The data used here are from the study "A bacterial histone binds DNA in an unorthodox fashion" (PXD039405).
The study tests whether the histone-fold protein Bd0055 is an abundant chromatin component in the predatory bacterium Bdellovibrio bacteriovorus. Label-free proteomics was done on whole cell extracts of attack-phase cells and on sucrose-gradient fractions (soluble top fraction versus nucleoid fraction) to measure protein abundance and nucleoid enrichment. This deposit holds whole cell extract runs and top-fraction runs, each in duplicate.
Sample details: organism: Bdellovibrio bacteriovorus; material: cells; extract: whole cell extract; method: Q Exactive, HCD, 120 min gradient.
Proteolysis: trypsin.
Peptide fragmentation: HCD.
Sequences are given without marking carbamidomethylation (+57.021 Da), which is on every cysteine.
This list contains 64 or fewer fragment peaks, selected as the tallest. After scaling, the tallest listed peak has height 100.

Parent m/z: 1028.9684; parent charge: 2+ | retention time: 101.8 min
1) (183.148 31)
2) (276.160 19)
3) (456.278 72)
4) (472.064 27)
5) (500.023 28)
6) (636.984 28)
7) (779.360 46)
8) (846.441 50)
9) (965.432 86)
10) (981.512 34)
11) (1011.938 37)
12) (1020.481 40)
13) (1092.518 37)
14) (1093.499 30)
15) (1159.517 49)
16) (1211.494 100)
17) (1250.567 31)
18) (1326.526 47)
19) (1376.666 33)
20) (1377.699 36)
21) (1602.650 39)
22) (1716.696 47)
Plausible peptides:
1) KLVDQFDMDWGSNSGTEK, probability 90%
Elemental formula: C88H133N23O32S; Theoretical neutral mass: 2055.9208 Da; Error: +0.7 ppm; Matched intensity: 57%; Backbone bonds with an ion: 7 of 17; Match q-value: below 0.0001; Source protein: diguanylate cyclase (B9G79_11600, A0A1Z3N9L6); Protein positions: 7-24; Observed mass: 2055.922 Da; Residues the ladder does not order: K1-V3, Q5-F6, M8-D9, G11-T16, E17-K18
Peak assignments:
1) (183.148 31) "?"
2) (276.160 19) "y2+"
3) (456.278 72) "b4+"
4) (472.064 27) "?"
5) (500.023 28) "?"
6) (636.984 28) "?"
7) (779.360 46) "y8+"
8) (846.441 50) "b7+"
9) (965.432 86) "y9+"
10) (981.512 34) "?"
11) (1011.938 37) "?"
12) (1020.481 40) "precursor-NH3++"
13) (1092.518 37) "b9+"
14) (1093.499 30) "?"
15) (1159.517 49) "?"
16) (1211.494 100) "y11+"
17) (1250.567 31) "?"
18) (1326.526 47) "y12+"
19) (1376.666 33) "?"
20) (1377.699 36) "?"
21) (1602.650 39) "?"
22) (1716.696 47) "y15+"